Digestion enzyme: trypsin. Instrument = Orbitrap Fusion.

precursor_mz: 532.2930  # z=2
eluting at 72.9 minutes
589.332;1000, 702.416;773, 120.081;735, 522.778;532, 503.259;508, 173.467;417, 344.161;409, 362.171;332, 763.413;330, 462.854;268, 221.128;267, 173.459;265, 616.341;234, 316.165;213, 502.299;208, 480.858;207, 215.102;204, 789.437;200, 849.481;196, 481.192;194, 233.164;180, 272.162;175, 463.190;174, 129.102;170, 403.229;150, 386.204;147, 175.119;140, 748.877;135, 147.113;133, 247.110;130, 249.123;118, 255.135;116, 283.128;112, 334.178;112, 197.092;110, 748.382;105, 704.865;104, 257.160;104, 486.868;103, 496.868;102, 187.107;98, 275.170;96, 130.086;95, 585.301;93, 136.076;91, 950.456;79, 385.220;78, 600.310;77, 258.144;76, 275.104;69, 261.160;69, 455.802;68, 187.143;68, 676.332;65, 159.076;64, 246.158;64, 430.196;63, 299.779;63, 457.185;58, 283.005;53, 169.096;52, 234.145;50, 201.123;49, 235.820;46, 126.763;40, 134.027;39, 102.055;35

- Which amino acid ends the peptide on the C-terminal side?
  Residue: lysine (K).

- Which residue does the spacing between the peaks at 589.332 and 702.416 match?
  Observed difference: 113.084. Matching residue: leucine or isoleucine (L/I). Residue mass: 113.084.

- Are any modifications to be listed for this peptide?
  Yes, this peptide carries acetylation on the N-terminus.

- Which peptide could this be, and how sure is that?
  1. [Acetyl]-ATFISVQQK (99%)

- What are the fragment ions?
  147.113 y1+, 275.170 y2+, 403.229 y3+, 502.299 y4+, 589.332 y5+, 702.416 y6+, 849.481 y7+, 215.102 b2+, 362.171 b3+, 129.102 y1-H2O+, 130.086 y1-NH3+, 257.160 y2-H2O+, 258.144 y2-NH3+, 385.220 y3-H2O+, 386.204 y3-NH3+, 197.092 b2-H2O+, 344.161 b3-H2O+, 187.107 a2+, 334.178 a3+, 201.123 int. IS, 221.128 int. TF-CO, 233.164 int. FI-CO, 249.123 int. TF, 261.160 int. FI, 120.081 Imm-F

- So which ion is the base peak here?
  Peak m/z 589.332 -> y5+: the last 5 residues (SVQQK), charge 1+.